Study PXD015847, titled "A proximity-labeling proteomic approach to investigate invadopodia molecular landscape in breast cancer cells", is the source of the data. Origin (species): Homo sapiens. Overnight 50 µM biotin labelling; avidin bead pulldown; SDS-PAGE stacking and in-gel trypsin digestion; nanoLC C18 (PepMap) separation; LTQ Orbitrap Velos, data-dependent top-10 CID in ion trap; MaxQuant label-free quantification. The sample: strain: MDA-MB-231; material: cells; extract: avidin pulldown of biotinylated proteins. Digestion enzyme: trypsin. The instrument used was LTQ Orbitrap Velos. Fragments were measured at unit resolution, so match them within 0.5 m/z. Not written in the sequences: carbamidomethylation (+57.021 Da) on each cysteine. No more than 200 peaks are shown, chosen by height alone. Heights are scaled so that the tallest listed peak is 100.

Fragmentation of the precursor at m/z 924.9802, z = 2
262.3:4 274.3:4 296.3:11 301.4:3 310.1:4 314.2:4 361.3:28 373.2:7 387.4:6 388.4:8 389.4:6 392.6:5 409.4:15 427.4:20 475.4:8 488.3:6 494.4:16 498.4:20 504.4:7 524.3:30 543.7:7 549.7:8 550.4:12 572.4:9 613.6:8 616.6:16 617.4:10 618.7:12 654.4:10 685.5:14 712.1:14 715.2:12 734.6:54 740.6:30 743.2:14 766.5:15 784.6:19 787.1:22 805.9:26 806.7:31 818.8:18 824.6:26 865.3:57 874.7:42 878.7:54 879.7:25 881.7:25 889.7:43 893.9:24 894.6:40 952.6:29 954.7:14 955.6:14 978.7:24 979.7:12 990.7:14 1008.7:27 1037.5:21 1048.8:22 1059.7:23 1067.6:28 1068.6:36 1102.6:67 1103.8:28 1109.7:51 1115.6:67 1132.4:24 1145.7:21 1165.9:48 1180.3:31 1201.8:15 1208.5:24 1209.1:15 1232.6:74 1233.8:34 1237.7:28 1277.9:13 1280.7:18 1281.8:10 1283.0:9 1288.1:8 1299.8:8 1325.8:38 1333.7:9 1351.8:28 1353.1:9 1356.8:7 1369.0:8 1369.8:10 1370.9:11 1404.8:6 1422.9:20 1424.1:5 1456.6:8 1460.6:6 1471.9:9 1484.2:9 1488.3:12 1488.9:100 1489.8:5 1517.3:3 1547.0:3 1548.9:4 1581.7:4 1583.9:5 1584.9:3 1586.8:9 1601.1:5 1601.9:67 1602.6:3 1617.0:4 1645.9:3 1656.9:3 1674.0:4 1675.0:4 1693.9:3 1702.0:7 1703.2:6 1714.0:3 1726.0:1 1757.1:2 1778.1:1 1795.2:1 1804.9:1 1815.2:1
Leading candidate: [Formyl]-AITIANQTNCPLYITK, 0.90
Modifications: formylation on the N-terminus
Elemental formula: C81H133N21O26S
Theoretical neutral mass: 1847.9451 Da
Error: +0.4 ppm
Matched intensity: 34%
Cleavages seen: 11 of 15
From protein: Dihydropyrimidinase-related protein 2 (DPYSL2, Q16555)
Position in protein: 239-254
Precursor neutral mass: 1847.946 Da
Order not fixed by the main ion series: A1-T3, P11-L12, T15-K16
Marked peaks: 296.3 [b3-H2O], 314.2 [b3], 361.3 [y3], 409.4 [b4-H2O], 427.4 [b4], 498.4 [b5], 524.3 [y4], 712.1 [y12²⁺], 734.6 [y6], 740.6 [b7], 824.6 [b8-NH3], 894.6 [y7], 955.6 [b9], 1008.7 [y8], 1109.7 [y9], 1115.6 [b10], 1237.7 [y10], 1325.8 [b12], 1351.8 [y11], 1404.8 [y12-H2O], 1422.9 [y12], 1488.9 [b13], 1489.8 [b13 13C], 1583.9 [b14-H2O], 1601.9 [b14], 1675.0 [a15]